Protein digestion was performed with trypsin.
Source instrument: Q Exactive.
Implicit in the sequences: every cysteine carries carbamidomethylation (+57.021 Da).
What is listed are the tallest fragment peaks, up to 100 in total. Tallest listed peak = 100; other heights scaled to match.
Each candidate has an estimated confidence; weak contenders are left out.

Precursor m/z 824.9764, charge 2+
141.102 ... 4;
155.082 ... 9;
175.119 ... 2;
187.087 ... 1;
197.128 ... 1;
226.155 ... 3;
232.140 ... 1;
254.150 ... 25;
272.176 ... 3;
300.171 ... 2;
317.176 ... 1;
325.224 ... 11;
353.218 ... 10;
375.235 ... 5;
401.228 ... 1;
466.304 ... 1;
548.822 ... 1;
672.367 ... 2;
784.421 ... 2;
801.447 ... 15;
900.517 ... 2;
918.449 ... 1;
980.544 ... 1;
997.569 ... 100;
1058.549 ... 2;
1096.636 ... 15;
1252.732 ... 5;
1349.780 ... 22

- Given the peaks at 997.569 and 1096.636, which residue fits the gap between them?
  The observed gap, 99.067, agrees with the residue mass of valine (V), 99.068.

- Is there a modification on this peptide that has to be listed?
  No, none to report.

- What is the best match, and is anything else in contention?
  LWPGVVPVPITDSIR (99%)

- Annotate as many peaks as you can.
  155.082 = int. PG | 175.119 = y1 | 197.128 = int. VP | 254.150 = int. PGV | 272.176 = a2 | 300.171 = b2 | 353.218 = int. PGVV | 375.235 = y3 | 401.228 = y7++ | 548.822 = y10++ | 784.421 = y7-NH3 | 801.447 = y7 | 900.517 = y8 | 980.544 = y9-NH3 | 997.569 = y9 | 1096.636 = y10 | 1252.732 = y12 | 1349.780 = y13

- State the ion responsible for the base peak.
  The peak at m/z 997.569 is y9: the last 9 residues (PVPITDSIR), charge 1+.

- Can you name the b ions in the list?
  b2.

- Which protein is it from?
  Do family serine endopeptidase (FUT82_02860, A0A0B7GXS8, Treponema phagedenis), residues 408 to 422.